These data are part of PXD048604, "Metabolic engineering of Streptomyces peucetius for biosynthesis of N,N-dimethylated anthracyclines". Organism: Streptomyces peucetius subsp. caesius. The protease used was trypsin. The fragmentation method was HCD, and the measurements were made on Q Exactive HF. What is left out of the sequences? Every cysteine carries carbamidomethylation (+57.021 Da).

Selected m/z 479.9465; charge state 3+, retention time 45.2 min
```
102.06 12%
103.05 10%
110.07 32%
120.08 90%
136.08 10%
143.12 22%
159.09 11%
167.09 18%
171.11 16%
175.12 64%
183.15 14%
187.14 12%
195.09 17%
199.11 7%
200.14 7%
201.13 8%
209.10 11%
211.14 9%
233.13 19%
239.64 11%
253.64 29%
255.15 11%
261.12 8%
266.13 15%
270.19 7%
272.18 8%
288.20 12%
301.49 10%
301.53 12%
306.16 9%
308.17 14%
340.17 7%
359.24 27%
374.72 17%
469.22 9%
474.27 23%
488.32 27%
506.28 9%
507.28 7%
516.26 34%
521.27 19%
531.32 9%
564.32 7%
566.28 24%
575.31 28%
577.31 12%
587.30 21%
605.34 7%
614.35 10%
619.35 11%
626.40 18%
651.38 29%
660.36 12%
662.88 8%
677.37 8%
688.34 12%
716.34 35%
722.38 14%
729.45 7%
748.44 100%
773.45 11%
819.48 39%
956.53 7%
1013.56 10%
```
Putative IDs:
1) LPTLGHAPYTVLR, 0.99
Modified residues: none
Chemical formula: C67H108N18O17
Mass error: +2.6 ppm
Intensity explained: 42%
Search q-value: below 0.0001
Neutral mass: 1436.818 Da
Peak assignments:
```
102.06 12% (none)
103.05 10% (none)
110.07 32% (imm. H)
120.08 90% (none)
136.08 10% (imm. Y)
143.12 22% (none)
159.09 11% (none)
167.09 18% (none)
171.11 16% (none)
175.12 64% (y1)
183.15 14% (a2)
187.14 12% (none)
195.09 17% (none)
199.11 7% (none)
200.14 7% (none)
201.13 8% (none)
209.10 11% (none)
211.14 9% (b2)
233.13 19% (none)
239.64 11% (none)
253.64 29% (none)
255.15 11% (none)
261.12 8% (none)
266.13 15% (int. GHA)
270.19 7% (none)
272.18 8% (none)
288.20 12% (y2)
301.49 10% (none)
301.53 12% (none)
306.16 9% (int. HAP)
308.17 14% (int. LGH)
340.17 7% (none)
359.24 27% (none)
374.72 17% (y6++)
469.22 9% (int. HAPY)
474.27 23% (prec-NH3+++)
488.32 27% (y4)
506.28 9% (none)
507.28 7% (y9++)
516.26 34% (none)
521.27 19% (none)
531.32 9% (none)
564.32 7% (none)
566.28 24% (none)
575.31 28% (none)
577.31 12% (int. PTLGHA)
587.30 21% (none)
605.34 7% (y11-H2O++)
614.35 10% (y11++)
619.35 11% (none)
626.40 18% (none)
651.38 29% (y5)
660.36 12% (none)
662.88 8% (y12++)
677.37 8% (none)
688.34 12% (none)
716.34 35% (none)
722.38 14% (none)
729.45 7% (none)
748.44 100% (y6)
773.45 11% (none)
819.48 39% (y7)
956.53 7% (y8)
1013.56 10% (y9)
```
Likely also present: RLMDAEFTDALR [z=3] - b2 270.19, y3 359.24, b4 516.26, y5 575.31, b5 587.30, b6 716.34, y6 722.38